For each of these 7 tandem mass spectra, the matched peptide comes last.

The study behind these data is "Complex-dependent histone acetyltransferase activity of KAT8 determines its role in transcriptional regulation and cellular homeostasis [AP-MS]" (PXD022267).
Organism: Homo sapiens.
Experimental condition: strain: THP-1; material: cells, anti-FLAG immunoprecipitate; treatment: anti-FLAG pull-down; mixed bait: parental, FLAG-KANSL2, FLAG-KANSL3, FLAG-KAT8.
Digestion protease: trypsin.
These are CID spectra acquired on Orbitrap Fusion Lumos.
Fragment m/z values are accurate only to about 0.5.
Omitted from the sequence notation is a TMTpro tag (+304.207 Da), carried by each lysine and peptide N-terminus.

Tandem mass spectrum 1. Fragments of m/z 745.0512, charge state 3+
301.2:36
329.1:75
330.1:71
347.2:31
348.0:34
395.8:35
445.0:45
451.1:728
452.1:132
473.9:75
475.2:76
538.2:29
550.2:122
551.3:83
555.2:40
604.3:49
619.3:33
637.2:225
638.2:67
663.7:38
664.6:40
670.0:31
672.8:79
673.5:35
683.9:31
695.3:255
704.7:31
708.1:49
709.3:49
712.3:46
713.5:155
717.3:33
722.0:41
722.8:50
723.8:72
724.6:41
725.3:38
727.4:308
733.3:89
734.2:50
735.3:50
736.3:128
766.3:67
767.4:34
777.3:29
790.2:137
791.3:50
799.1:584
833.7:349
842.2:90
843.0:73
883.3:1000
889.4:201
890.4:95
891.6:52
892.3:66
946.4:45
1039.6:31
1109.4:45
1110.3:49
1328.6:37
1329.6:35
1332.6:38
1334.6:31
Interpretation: GNQWVGYDDQESVK - 99%
Monoisotopic mass: 2232.1308 Da | Precursor error: +0.4 ppm | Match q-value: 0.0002
Marked peaks: 451.1 = y1 | 550.2 = y2 | 637.2 = y3 | 766.3 = y4 | 672.8 = y9^2+ | 790.2 = b4 | 889.4 = b5 | 946.4 = b6 | 1109.4 = b7 | 555.2 = b7^2+ | 799.1 = b11^2+ | 842.2 = b12^2+ | 619.3 = y3-H2O | 713.5 = y10-H2O^2+ | 833.7 = b12-H2O^2+ | 883.3 = b13-H2O^2+ | 452.1 = y1 isotope | 638.2 = y3 isotope | 767.4 = y4 isotope | 791.3 = b4 isotope | 890.4 = b5 isotope

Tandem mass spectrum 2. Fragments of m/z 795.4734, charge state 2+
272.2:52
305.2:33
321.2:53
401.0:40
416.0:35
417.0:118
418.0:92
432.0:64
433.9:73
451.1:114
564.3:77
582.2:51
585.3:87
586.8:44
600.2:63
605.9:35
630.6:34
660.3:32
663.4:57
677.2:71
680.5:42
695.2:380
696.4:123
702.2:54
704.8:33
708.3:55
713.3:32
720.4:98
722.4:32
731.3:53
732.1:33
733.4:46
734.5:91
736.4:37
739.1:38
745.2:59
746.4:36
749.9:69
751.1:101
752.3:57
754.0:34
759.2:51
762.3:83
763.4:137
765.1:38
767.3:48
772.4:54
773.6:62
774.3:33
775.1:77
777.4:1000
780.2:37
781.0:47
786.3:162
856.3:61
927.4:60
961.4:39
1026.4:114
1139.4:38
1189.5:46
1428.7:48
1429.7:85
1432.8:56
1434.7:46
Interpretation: SSTFEAVLK - 90%
Monoisotopic mass: 1588.9322 Da | Precursor error: +0.1 ppm | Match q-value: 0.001
Marked peaks: 564.3 = y2 | 663.4 = y3 | 734.5 = y4 | 856.3 = b5 | 927.4 = b6 | 1026.4 = b7 | 1139.4 = b8 | 451.1 = y1 or a2 | 786.3 = p-H2O^2+

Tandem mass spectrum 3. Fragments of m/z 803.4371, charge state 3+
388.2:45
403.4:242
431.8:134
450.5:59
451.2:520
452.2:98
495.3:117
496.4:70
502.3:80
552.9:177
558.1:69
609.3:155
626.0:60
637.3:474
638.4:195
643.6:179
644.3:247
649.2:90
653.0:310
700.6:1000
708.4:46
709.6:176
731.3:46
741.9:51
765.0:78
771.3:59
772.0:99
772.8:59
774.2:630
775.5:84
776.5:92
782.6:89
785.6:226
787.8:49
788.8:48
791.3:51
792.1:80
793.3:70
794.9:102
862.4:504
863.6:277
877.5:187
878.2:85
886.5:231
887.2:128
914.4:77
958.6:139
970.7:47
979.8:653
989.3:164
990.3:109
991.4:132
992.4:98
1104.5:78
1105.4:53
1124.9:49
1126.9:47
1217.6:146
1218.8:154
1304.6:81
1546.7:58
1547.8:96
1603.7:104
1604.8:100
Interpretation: DNQIDVDLSLEGPAWK - 99%
Monoisotopic mass: 2407.2880 Da | Precursor error: +0.6 ppm | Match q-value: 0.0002
Marked peaks: 451.2 = y1 | 637.3 = y2 | 708.4 = y3 | 403.4 = y4^2+ | 862.4 = y5 | 431.8 = y5^2+ | 991.4 = y6 | 388.2 = b4^2+ | 989.3 = b6 | 495.3 = b6^2+ | 1217.6 = b8 | 609.3 = b8^2+ | 1304.6 = b9 | 709.6 = b10^2+ | 1546.7 = b11 | 774.2 = b11^2+ | 1603.7 = b12 | 886.5 = b14^2+ | 979.8 = b15^2+ | 700.6 = b10-H2O^2+ | 765.0 = b11-H2O^2+ | 877.5 = b14-H2O^2+ | 552.9 = y7^2+ or b7^2+ | 643.6 = b9-H2O^2+ or y9-H2O^2+ | 653.0 = y9^2+ or b9^2+ | 452.2 = y1 isotope | 638.4 = y2 isotope | 863.6 = y5 isotope | 990.3 = b6 isotope | 992.4 = y6 isotope | 1604.8 = b12 isotope

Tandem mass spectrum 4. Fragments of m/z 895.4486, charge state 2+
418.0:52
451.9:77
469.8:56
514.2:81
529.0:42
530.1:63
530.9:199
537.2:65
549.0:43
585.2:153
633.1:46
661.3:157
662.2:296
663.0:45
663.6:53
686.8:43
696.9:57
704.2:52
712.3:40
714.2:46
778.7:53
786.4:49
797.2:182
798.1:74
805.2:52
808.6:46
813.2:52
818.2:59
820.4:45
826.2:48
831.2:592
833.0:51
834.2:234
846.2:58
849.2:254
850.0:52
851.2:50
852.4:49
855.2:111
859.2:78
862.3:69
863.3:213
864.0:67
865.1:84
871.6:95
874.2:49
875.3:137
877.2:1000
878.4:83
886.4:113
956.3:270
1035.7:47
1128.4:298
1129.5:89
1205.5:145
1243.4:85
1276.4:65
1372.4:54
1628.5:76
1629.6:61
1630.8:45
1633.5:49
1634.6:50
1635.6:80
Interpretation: LEDGDIEEAPGAGGR - 99%
Monoisotopic mass: 1788.8815 Da | Precursor error: +0.7 ppm | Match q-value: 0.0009
Marked peaks: 514.2 = y6 | 585.2 = y7 | 714.2 = y8 | 956.3 = y10 | 1128.4 = y12 | 1243.4 = y13 | 686.8 = y14^2+ | 418.0 = b1 | 662.2 = b3 | 834.2 = b5 | 1205.5 = b8 | 1276.4 = b9 | 826.2 = y9-NH3 | 886.4 = p-H2O^2+ | 1129.5 = y12 isotope

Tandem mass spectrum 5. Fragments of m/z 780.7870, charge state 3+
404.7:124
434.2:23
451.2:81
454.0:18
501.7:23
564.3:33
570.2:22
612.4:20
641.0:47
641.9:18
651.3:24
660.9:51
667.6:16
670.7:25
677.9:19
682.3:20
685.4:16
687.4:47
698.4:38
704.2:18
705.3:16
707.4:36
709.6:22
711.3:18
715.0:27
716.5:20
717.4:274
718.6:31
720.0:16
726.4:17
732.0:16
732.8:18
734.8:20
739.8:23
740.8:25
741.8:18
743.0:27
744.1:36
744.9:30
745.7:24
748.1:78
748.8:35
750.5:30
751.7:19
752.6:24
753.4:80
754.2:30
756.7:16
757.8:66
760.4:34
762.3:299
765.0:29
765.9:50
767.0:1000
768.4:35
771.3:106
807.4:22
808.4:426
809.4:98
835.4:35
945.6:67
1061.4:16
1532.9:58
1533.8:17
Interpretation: ELNSSPQPYLVPFLK - 99%
Monoisotopic mass: 2339.3386 Da | Precursor error: +0.2 ppm | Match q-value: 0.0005
Marked peaks: 451.2 = y1 | 564.3 = y2 | 808.4 = y4 | 404.7 = y4^2+ | 641.0 = y8^2+ | 753.4 = y10^2+ | 835.4 = b5 | 660.9 = b9^2+ | 717.4 = b10^2+ | 1532.9 = b11 | 767.0 = b11^2+ | 757.8 = b11-H2O^2+ | 809.4 = y4 isotope | 1533.8 = b11 isotope

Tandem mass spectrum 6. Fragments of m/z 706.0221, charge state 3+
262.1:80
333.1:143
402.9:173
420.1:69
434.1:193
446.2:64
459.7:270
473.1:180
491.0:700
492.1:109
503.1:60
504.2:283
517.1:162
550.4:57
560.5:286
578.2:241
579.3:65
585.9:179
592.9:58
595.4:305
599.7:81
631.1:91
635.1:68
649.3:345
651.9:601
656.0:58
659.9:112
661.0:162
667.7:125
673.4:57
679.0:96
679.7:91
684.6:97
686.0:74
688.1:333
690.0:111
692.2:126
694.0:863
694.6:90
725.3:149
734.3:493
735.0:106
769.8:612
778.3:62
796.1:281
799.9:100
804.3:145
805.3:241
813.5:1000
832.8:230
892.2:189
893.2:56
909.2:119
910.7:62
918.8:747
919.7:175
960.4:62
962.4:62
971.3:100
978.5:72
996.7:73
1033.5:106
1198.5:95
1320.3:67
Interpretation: DSQGLLDSSLM(ox)ASGTASR - 99%
Monoisotopic mass: 2115.0439 Da | Precursor error: +0.3 ppm | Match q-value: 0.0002
Marked peaks: 262.1 = y2 | 333.1 = y3 | 434.1 = y4 | 491.0 = y5 | 578.2 = y6 | 649.3 = y7 | 796.1 = y8 | 909.2 = y9 | 1198.5 = y12 | 599.7 = y12^2+ | 420.1 = b1 | 635.1 = b3 | 692.2 = b4 | 1033.5 = b7 | 1320.3 = b10 | 661.0 = b10^2+ | 734.3 = b11^2+ | 769.8 = b12^2+ | 813.5 = b13^2+ | 971.3 = b17^2+ | 473.1 = y5-H2O | 631.1 = y7-H2O | 778.3 = y8-H2O | 446.2 = y9-H2O^2+ | 978.5 = y10-H2O | 595.4 = b9-H2O^2+ | 651.9 = b10-H2O^2+ | 725.3 = b11-H2O^2+ | 804.3 = b13-H2O^2+ | 832.8 = b14-H2O^2+ | 918.8 = b16-H2O^2+ | 962.4 = b17-H2O^2+ | 805.3 = b5 or y16^2+ | 892.2 = b15^2+ or y9-NH3 | 492.1 = y5 isotope | 579.3 = y6 isotope

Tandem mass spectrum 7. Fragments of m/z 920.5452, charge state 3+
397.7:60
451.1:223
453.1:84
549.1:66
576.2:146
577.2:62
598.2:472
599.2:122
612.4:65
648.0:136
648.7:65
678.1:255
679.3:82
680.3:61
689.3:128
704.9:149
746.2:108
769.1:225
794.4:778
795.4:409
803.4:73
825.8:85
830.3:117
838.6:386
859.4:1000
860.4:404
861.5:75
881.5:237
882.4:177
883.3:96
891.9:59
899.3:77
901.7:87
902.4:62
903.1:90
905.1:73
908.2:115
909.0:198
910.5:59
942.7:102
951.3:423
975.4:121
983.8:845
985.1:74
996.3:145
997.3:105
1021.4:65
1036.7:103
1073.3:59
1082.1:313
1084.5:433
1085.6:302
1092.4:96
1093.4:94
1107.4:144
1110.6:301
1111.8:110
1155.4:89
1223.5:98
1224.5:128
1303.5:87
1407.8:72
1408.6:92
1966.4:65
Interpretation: SAILGLPQPLLELNDSPVFK - 99%
Monoisotopic mass: 2758.6130 Da | Precursor error: +0.3 ppm | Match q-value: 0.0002
Marked peaks: 451.1 = y1 | 598.2 = y2 | 794.4 = y4 | 397.7 = y4^2+ | 881.5 = y5 | 996.3 = y6 | 1110.6 = y7 | 1223.5 = y8 | 612.4 = y8^2+ | 838.6 = y12^2+ | 902.4 = y13^2+ | 951.3 = y14^2+ | 576.2 = b3 | 689.3 = b4 | 746.2 = b5 | 859.4 = b6 | 1084.5 = b8 | 648.0 = b10^2+ | 1407.8 = b11 | 704.9 = b11^2+ | 769.1 = b12^2+ | 825.8 = b13^2+ | 983.8 = b16^2+ | 1082.1 = b18^2+ | 1155.4 = b19^2+ | 1092.4 = y17^2+ or y7-H2O | 577.2 = b3 isotope | 599.2 = y2 isotope | 795.4 = y4 isotope | 860.4 = b6 isotope | 997.3 = y6 isotope | 1085.6 = b8 isotope | 1111.8 = y7 isotope